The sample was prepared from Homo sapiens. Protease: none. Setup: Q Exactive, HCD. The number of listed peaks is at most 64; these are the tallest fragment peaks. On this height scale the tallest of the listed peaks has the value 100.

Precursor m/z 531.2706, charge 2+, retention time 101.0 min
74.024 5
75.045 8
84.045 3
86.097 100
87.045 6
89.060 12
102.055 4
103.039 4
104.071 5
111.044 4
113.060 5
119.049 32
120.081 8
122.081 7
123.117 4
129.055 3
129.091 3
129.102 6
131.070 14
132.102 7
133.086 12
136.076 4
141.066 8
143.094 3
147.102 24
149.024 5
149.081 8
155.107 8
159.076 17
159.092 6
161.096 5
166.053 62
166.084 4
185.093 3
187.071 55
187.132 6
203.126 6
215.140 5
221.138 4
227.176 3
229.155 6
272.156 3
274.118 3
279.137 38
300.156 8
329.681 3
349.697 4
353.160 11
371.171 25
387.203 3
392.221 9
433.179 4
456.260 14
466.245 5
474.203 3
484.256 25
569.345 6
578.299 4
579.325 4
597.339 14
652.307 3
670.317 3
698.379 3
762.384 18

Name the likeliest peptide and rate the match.
#1 GELPSWILM(ox) (prob. 99%)

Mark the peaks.
84.05 (imm E-H2O) | 86.10 (imm L/I) | 102.06 (imm E) | 159.08 (a2) | 159.09 (imm W) | 166.05 (y1) | 185.09 (int. PS) | 187.07 (b2) | 215.14 (y2-CH4SO) | 227.18 (int. IL) | 274.12 (int. SW) | 279.14 (y2) | 300.16 (b3) | 353.16 (int. PSW-H2O) | 371.17 (int. PSW) | 387.20 (int. SWI) | 392.22 (y3) | 484.26 (int. LPSW) | 578.30 (y4) | 597.34 (int. PSWIL) | 652.31 (b6-H2O) | 670.32 (b6) | 762.38 (y6)

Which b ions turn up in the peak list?
b2, b3 and b6.